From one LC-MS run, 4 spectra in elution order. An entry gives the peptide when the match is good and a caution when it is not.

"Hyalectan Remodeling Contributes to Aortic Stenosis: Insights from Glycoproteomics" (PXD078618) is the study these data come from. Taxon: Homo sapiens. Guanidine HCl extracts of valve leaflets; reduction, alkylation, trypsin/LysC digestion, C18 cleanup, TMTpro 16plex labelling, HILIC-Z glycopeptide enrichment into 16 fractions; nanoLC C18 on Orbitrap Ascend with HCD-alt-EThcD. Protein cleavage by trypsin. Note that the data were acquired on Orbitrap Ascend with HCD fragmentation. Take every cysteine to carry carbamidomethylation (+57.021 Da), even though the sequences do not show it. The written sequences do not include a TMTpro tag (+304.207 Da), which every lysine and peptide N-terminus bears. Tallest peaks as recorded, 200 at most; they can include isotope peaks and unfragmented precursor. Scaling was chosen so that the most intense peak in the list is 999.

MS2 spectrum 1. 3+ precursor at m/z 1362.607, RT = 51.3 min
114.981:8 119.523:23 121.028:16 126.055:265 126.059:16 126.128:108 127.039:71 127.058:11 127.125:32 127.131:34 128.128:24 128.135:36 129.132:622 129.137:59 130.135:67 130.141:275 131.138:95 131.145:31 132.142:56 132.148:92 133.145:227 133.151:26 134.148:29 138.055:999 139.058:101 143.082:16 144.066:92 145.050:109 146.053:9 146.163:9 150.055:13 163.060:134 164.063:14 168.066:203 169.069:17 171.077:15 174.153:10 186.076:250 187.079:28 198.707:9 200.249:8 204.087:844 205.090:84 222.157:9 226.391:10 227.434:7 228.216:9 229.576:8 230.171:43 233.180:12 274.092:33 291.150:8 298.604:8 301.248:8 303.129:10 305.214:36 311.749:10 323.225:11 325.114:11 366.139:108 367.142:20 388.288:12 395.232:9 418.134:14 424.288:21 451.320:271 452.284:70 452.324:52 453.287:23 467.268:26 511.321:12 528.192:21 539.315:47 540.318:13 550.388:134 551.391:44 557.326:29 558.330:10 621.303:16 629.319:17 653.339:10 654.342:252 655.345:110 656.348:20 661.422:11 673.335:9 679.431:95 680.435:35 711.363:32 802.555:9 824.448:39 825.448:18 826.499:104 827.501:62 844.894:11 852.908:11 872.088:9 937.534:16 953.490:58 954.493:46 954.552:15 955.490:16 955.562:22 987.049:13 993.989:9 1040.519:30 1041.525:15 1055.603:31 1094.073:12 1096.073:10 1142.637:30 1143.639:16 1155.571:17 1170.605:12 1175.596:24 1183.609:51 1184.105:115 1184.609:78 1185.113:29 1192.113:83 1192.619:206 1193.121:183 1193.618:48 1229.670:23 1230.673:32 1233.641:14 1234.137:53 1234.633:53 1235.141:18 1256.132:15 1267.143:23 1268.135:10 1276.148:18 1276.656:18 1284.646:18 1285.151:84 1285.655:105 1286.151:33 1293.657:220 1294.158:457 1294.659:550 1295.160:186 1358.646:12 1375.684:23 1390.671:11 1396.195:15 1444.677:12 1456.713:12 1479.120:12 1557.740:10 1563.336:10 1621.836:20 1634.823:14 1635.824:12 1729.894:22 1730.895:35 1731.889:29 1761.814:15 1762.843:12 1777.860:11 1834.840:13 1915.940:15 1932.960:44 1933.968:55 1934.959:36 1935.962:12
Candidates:
1) FSDGLESN[Glycan:HexNAc2Hex8]SSTQFEVK: 0.90
Mods: an N-glycan of composition HexNAc2Hex8 on N8 | Intensity explained: 78%
Matched peaks:
| m/z | ion |
|---|---|
| 451.32 | y1 |
| 550.39 | y2 |
| 679.43 | y3 |
| 826.50 | y4 |
| 954.55 | y5 |
| 1055.60 | y6 |
| 1142.64 | y7 |
| 1229.67 | y8 |
| 1729.89 | y13 |
| 452.28 | b1 |
| 539.32 | b2 |
| 654.34 | b3 |
| 711.36 | b4 |
| 824.45 | b5 |
| 953.49 | b6 |
| 1040.52 | b7 |
| 1557.74 | b12 |
| 661.42 | y3-H2O |
| 937.53 | y5-NH3 |
| 424.29 | a1 |
| 511.32 | a2 |
| 138.06 | HexNAc fragment oxonium |
| 144.07 | HexNAc fragment oxonium |
| 168.07 | HexNAc-2H2O oxonium |
| 186.08 | HexNAc-H2O oxonium |
| 204.09 | HexNAc oxonium |
| 366.14 | HexHexNAc oxonium |
| 528.19 | Hex2HexNAc oxonium |
| 1192.11 | Y0++ |
| 1293.66 | Y1++ |
| 305.21 | intact tag |
| 126.13 | tag reporter |
| 127.13 | tag reporter |
| 127.13 | tag reporter |
| 128.13 | tag reporter |
| 128.14 | tag reporter |
| 129.13 | tag reporter |
| 129.14 | tag reporter |
| 130.14 | tag reporter |
| 130.14 | tag reporter |
| 131.14 | tag reporter |
| 131.15 | tag reporter |
| 132.14 | tag reporter |
| 132.15 | tag reporter |
| 133.15 | tag reporter |
| 133.15 | tag reporter |
| 134.15 | tag reporter |
| 139.06 | HexNAc fragment oxonium isotope |
| 169.07 | HexNAc-2H2O oxonium isotope |
| 187.08 | HexNAc-H2O oxonium isotope |
| 205.09 | HexNAc oxonium isotope |
| 367.14 | HexHexNAc oxonium isotope |
| 452.32 | y1 isotope |
| 453.29 | b1 isotope |
| 540.32 | b2 isotope |
| 551.39 | y2 isotope |
| 655.35 | b3 isotope |
| 656.35 | b3 2nd isotope |
| 680.44 | y3 isotope |
| 825.45 | b5 isotope |
| 827.50 | y4 isotope |
| 954.49 | b6 isotope |
| 955.49 | b6 2nd isotope |
| 1041.53 | b7 isotope |
| 1143.64 | y7 isotope |
| 1192.62 | Y0++ isotope |
| 1193.12 | Y0++ 2nd isotope |
| 1193.62 | Y0++ 3rd isotope |
| 1230.67 | y8 isotope |
| 1294.16 | Y1++ isotope |
| 1294.66 | Y1++ 2nd isotope |
| 1295.16 | Y1++ 3rd isotope |
| 1730.90 | y13 isotope |
| 1731.89 | y13 2nd isotope |

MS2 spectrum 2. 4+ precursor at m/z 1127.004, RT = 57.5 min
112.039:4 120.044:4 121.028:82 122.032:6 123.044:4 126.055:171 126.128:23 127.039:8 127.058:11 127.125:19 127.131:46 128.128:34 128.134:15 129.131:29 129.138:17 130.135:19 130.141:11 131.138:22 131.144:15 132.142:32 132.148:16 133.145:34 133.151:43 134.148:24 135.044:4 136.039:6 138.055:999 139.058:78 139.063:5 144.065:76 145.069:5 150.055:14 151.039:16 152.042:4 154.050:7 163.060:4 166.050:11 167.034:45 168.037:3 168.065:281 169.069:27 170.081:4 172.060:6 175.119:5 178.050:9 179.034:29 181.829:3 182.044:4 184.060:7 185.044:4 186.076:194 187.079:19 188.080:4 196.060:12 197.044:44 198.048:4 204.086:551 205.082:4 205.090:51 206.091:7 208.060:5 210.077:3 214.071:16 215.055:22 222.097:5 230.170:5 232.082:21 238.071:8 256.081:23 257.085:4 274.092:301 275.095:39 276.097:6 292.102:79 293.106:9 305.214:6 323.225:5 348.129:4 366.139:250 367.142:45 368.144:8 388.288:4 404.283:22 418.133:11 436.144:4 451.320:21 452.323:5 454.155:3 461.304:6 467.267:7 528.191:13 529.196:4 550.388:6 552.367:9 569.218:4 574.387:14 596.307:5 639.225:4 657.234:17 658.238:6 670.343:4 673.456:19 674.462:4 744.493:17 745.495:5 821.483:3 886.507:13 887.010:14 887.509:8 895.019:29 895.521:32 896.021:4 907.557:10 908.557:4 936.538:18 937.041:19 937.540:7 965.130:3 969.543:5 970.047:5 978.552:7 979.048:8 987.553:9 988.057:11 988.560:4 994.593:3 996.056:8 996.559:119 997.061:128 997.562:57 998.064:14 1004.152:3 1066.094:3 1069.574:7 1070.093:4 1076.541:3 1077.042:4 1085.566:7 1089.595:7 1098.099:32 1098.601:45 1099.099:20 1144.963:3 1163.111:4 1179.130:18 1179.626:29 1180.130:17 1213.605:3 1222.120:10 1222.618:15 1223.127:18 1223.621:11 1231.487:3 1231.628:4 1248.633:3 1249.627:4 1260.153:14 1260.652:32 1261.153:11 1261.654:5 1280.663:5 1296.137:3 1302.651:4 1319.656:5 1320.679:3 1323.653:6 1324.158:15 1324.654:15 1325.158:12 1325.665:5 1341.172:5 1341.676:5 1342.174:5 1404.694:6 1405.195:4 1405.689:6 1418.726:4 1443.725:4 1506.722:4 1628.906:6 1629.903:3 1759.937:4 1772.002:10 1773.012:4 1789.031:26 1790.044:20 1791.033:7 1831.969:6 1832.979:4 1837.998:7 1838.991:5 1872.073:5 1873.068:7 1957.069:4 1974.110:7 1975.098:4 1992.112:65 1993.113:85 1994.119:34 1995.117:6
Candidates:
1) VGLVAYSNETK, glycosylated (about 2716 Da of glycan, composition uncertain): 0.90
Matched peaks:
| m/z | ion |
|---|---|
| 451.32 | y1 |
| 404.28 | b1 |
| 574.39 | b3 |
| 673.46 | b4 |
| 744.49 | b5 |
| 138.06 | HexNAc fragment oxonium |
| 144.07 | HexNAc fragment oxonium |
| 168.07 | HexNAc-2H2O oxonium |
| 186.08 | HexNAc-H2O oxonium |
| 204.09 | HexNAc oxonium |
| 274.09 | NeuAc-H2O oxonium |
| 292.10 | NeuAc oxonium |
| 366.14 | HexHexNAc oxonium |
| 528.19 | Hex2HexNAc oxonium |
| 657.23 | HexHexNAcNeuAc oxonium |
| 895.02 | Y0++ |
| 996.56 | Y1++ |
| 1098.10 | Y2++ |
| 1179.13 | Y3++ |
| 1260.15 | Y4++ |
| 1789.03 | Y0 |
| 1992.11 | Y1 |
| 305.21 | intact tag |
| 126.13 | tag reporter |
| 127.13 | tag reporter |
| 127.13 | tag reporter |
| 128.13 | tag reporter |
| 128.13 | tag reporter |
| 129.13 | tag reporter |
| 129.14 | tag reporter |
| 130.14 | tag reporter |
| 130.14 | tag reporter |
| 131.14 | tag reporter |
| 131.14 | tag reporter |
| 132.14 | tag reporter |
| 132.15 | tag reporter |
| 133.15 | tag reporter |
| 133.15 | tag reporter |
| 134.15 | tag reporter |
| 139.06 | HexNAc fragment oxonium isotope |
| 145.07 | HexNAc fragment oxonium isotope |
| 169.07 | HexNAc-2H2O oxonium isotope |
| 187.08 | HexNAc-H2O oxonium isotope |
| 188.08 | HexNAc-H2O oxonium 2nd isotope |
| 205.09 | HexNAc oxonium isotope |
| 206.09 | HexNAc oxonium 2nd isotope |
| 275.10 | NeuAc-H2O oxonium isotope |
| 276.10 | NeuAc-H2O oxonium 2nd isotope |
| 293.11 | NeuAc oxonium isotope |
| 367.14 | HexHexNAc oxonium isotope |
| 368.14 | HexHexNAc oxonium 2nd isotope |
| 452.32 | y1 isotope |
| 529.20 | Hex2HexNAc oxonium isotope |
| 658.24 | HexHexNAcNeuAc oxonium isotope |
| 674.46 | b4 isotope |
| 745.50 | b5 isotope |
| 895.52 | Y0++ isotope |
| 896.02 | Y0++ 2nd isotope |
| 997.06 | Y1++ isotope |
| 997.56 | Y1++ 2nd isotope |
| 998.06 | Y1++ 3rd isotope |
| 1098.60 | Y2++ isotope |
| 1099.10 | Y2++ 2nd isotope |
| 1179.63 | Y3++ isotope |
| 1180.13 | Y3++ 2nd isotope |
| 1260.65 | Y4++ isotope |
| 1261.15 | Y4++ 2nd isotope |
| 1261.65 | Y4++ 3rd isotope |
| 1790.04 | Y0 isotope |
| 1791.03 | Y0 2nd isotope |
| 1993.11 | Y1 isotope |
| 1994.12 | Y1 2nd isotope |
| 1995.12 | Y1 3rd isotope |

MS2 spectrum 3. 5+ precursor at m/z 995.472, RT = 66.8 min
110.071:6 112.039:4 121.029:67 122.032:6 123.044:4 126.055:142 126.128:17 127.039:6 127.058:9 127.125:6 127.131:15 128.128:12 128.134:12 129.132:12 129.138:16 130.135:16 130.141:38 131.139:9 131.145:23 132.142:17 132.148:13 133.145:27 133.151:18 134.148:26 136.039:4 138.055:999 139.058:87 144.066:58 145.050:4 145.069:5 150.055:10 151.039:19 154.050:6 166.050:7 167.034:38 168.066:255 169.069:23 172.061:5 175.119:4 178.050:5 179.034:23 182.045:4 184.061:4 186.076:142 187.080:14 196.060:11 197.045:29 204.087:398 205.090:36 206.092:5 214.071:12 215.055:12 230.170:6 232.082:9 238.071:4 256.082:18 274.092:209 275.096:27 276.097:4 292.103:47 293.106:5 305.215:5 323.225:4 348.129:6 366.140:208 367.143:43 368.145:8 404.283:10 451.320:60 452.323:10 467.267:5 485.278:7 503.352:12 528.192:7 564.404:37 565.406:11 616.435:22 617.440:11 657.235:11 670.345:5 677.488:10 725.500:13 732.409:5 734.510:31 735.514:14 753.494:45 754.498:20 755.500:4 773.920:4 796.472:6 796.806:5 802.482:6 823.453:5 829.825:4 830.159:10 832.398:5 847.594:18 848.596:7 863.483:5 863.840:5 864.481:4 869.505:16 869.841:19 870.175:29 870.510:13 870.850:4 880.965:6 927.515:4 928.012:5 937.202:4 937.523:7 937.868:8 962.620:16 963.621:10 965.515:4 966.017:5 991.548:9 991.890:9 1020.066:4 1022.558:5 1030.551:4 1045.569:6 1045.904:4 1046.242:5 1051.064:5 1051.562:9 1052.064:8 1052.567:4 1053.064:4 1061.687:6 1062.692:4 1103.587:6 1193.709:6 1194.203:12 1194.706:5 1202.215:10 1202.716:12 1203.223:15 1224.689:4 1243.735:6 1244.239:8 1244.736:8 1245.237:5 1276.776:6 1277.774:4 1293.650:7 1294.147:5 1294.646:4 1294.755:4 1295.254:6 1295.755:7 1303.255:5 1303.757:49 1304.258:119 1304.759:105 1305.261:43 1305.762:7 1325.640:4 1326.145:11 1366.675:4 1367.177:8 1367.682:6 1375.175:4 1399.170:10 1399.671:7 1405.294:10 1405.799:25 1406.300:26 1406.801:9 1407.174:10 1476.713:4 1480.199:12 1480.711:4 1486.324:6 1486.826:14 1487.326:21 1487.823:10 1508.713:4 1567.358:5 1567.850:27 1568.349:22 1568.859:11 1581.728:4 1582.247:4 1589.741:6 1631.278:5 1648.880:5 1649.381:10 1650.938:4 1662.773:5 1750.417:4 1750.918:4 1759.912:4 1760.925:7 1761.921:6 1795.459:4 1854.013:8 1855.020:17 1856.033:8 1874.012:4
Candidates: unknown

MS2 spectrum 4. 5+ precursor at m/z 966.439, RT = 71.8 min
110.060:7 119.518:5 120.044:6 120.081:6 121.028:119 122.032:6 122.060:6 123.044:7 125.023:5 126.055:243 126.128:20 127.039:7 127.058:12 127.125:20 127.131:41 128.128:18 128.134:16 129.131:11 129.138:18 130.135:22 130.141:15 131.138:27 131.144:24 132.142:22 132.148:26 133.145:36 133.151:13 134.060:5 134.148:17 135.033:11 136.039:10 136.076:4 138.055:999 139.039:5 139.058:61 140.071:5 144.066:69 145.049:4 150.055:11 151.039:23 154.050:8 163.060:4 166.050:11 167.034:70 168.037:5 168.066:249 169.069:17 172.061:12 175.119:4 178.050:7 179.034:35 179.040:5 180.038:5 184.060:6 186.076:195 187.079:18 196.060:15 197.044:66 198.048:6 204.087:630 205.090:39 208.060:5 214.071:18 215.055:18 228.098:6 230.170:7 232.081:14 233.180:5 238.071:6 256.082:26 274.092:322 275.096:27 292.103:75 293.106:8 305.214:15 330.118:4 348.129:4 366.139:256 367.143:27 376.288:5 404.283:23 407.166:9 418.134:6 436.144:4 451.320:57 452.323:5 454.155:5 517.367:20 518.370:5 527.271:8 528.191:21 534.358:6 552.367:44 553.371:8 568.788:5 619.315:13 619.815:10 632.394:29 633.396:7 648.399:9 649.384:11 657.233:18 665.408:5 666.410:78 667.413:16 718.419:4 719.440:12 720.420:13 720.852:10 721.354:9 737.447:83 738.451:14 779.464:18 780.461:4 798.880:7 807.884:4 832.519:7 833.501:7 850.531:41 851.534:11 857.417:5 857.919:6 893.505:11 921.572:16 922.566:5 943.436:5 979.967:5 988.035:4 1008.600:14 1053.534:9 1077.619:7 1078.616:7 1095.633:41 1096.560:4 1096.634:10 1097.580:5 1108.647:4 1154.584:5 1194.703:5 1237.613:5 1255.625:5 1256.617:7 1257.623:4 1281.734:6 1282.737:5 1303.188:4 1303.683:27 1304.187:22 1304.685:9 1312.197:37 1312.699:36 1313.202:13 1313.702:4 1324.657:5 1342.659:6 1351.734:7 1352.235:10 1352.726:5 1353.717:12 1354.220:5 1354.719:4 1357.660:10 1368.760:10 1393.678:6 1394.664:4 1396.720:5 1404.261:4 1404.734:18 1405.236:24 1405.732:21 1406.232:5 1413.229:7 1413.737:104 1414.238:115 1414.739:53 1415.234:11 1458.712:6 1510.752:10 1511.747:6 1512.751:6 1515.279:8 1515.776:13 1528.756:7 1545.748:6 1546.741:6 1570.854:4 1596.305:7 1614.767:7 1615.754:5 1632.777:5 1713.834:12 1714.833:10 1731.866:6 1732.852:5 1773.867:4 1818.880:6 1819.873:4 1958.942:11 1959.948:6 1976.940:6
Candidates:
1) VIDFN[Glycan:HexNAc4Hex5NeuAc2]CTTSSVSSALANTK: 0.90
Mods: an N-glycan of composition HexNAc4Hex5NeuAc2 on N5 | Intensity explained: 74% | Species: Homo sapiens
Matched peaks:
| m/z | ion |
|---|---|
| 451.32 | y1 |
| 552.37 | y2 |
| 666.41 | y3 |
| 737.45 | y4 |
| 850.53 | y5 |
| 921.57 | y6 |
| 1008.60 | y7 |
| 1095.63 | y8 |
| 404.28 | b1 |
| 517.37 | b2 |
| 632.39 | b3 |
| 779.46 | b4 |
| 893.51 | b5 |
| 534.36 | y2-H2O |
| 648.40 | y3-H2O |
| 649.38 | y3-NH3 |
| 719.44 | y4-H2O |
| 720.42 | y4-NH3 |
| 138.06 | HexNAc fragment oxonium |
| 144.07 | HexNAc fragment oxonium |
| 168.07 | HexNAc-2H2O oxonium |
| 186.08 | HexNAc-H2O oxonium |
| 204.09 | HexNAc oxonium |
| 274.09 | NeuAc-H2O oxonium |
| 292.10 | NeuAc oxonium |
| 366.14 | HexHexNAc oxonium |
| 528.19 | Hex2HexNAc oxonium |
| 657.23 | HexHexNAcNeuAc oxonium |
| 1312.20 | Y0++ |
| 1413.74 | Y1++ |
| 305.21 | intact tag |
| 126.13 | tag reporter |
| 127.13 | tag reporter |
| 127.13 | tag reporter |
| 128.13 | tag reporter |
| 128.13 | tag reporter |
| 129.13 | tag reporter |
| 129.14 | tag reporter |
| 130.14 | tag reporter |
| 130.14 | tag reporter |
| 131.14 | tag reporter |
| 131.14 | tag reporter |
| 132.14 | tag reporter |
| 132.15 | tag reporter |
| 133.15 | tag reporter |
| 133.15 | tag reporter |
| 134.15 | tag reporter |
| 139.06 | HexNAc fragment oxonium isotope |
| 169.07 | HexNAc-2H2O oxonium isotope |
| 187.08 | HexNAc-H2O oxonium isotope |
| 205.09 | HexNAc oxonium isotope |
| 275.10 | NeuAc-H2O oxonium isotope |
| 293.11 | NeuAc oxonium isotope |
| 367.14 | HexHexNAc oxonium isotope |
| 452.32 | y1 isotope |
| 518.37 | b2 isotope |
| 553.37 | y2 isotope |
| 633.40 | b3 isotope |
| 667.41 | y3 isotope |
| 738.45 | y4 isotope |
| 780.46 | b4 isotope |
| 851.53 | y5 isotope |
| 1096.63 | y8 isotope |
| 1312.70 | Y0++ isotope |
| 1313.20 | Y0++ 2nd isotope |
| 1313.70 | Y0++ 3rd isotope |
| 1414.24 | Y1++ isotope |
| 1414.74 | Y1++ 2nd isotope |
| 1415.23 | Y1++ 3rd isotope |